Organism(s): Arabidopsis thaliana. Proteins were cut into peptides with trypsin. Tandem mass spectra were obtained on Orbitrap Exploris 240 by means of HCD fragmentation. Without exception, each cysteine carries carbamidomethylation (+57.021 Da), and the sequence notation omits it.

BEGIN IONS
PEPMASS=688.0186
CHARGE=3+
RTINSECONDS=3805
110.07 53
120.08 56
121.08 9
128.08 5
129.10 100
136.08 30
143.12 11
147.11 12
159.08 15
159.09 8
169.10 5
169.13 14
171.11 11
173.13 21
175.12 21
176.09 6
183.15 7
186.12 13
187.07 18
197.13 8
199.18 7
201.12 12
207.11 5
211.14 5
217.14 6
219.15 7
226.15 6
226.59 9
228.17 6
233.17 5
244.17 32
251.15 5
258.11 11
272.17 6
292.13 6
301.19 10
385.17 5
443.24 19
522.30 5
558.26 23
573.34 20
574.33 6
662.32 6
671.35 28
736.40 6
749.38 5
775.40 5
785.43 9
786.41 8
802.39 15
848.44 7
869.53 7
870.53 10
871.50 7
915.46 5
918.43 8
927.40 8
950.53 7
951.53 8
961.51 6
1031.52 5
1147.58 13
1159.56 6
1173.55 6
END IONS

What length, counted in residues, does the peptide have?
A total of 18 residues.

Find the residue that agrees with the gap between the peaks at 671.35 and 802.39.
The difference is 131.04, which corresponds to methionine (M), residue mass 131.04.

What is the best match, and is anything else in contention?
* DAAYQIIKDELMLDGNPR 0.99

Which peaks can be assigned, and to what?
[(136.08, "imm(Y)"), (159.08, "a2+"), (175.12, "y1+"), (187.07, "b2+"), (258.11, "b3+"), (272.17, "y2+"), (443.24, "y4+"), (558.26, "y5+"), (662.32, "b6+"), (671.35, "y6+"), (775.40, "b7+"), (802.39, "y7+"), (915.46, "y8+"), (1031.52, "precursor++"), (1147.58, "b10+"), (1159.56, "y10+")]

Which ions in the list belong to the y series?
y1, y2, y4, y5, y6, y7, y8 and y10.